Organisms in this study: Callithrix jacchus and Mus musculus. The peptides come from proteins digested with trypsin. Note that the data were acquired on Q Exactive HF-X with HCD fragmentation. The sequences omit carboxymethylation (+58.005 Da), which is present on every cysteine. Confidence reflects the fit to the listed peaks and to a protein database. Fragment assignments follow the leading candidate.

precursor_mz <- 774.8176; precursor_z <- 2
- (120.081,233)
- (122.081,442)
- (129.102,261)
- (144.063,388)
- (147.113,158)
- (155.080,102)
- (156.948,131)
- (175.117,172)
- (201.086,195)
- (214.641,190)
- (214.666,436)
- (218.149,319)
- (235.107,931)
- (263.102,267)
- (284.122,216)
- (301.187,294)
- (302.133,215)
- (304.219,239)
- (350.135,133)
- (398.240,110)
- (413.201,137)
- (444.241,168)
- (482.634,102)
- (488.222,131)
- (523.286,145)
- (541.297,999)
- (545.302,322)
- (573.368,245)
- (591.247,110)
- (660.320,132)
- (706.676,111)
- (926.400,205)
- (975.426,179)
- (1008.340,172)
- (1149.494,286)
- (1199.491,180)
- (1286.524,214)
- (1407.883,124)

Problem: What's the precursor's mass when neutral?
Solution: Evaluating 2 × (m/z − 1.00728) gives 1547.621 Da.

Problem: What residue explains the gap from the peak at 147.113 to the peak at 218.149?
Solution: A difference of 71.036 is observed; it matches alanine (A), residue mass 71.037.

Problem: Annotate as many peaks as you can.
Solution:
147.113  y1+
218.149  y2+
444.241  y4+
541.297  y5+
926.400  y8+
1199.491  y11+
1286.524  y12+
263.102  b2+
350.135  b3+
1008.340  b9+
129.102  y1-H2O+
523.286  y5-H2O+
591.247  y11-H2O++
235.107  a2+
201.086  EA internal
120.081  Imm-F

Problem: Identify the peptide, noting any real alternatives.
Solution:
- DFSGSESCHPPEAK | 0.99

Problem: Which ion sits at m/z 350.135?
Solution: The identity of the m/z 350.135 peak is b3+: the first 3 residues (DFS), charge 1+.

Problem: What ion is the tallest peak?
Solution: m/z 541.297 is assigned as y5+, that is, the last 5 residues (PPEAK), charge 1+.

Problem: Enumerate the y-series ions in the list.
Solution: y1, y2, y4, y5, y8, y11 and y12.